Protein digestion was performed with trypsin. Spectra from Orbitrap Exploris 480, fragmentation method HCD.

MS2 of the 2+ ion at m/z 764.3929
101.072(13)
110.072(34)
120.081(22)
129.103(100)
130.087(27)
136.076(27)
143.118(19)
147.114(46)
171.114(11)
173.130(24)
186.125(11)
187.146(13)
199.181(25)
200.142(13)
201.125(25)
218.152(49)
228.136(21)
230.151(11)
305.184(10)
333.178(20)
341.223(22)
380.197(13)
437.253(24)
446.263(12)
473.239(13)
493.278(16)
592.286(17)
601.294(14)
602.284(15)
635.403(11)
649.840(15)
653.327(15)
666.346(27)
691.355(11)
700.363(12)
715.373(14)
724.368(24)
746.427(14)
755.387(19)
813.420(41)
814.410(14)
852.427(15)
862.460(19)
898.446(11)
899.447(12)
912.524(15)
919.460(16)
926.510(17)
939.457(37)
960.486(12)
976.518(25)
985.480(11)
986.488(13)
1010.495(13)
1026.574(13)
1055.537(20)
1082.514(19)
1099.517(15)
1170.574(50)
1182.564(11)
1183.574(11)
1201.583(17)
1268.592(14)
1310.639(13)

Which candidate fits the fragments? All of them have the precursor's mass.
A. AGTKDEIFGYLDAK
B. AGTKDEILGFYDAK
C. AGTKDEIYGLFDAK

Answer: A

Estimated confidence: confident
What each peak is: 147.114 is y1 +K, 218.152 is y2 +A, 333.178 is y3 +D, 446.263 is y4 +L, 666.346 is y6 +GY, 813.420 is y7 +F, 926.510 is y8 +I, 1055.537 is y9 +E, 1170.574 is y10 +D, 649.840 is y11++ +K, 700.363 is y12++ +T, 473.239 is b5, 602.284 is b6 +E, 715.373 is b7 +I, 919.460 is b9 +FG, 1082.514 is b10 +Y, 1310.639 is b12 +LD, 129.103 is y1-H2O, 130.087 is y1-NH3, 200.142 is y2-H2O, 201.125 is y2-NH3, 691.355 is y12-H2O++, 101.072 is a2, 755.387 is parent-H2O++, 230.151 is internal-TK, 120.081 is F immonium, 136.076 is Y immonium
Likely also present: IINITSVVGQSGNASQANYASAK, 3+, precursor 765.07. Ions: 305.184 is y3, 341.223 is b3, 653.327 is y6, 724.368 is y7, 852.427 is y8, 939.457 is y9, 1010.495 is y10, 1268.592 is y13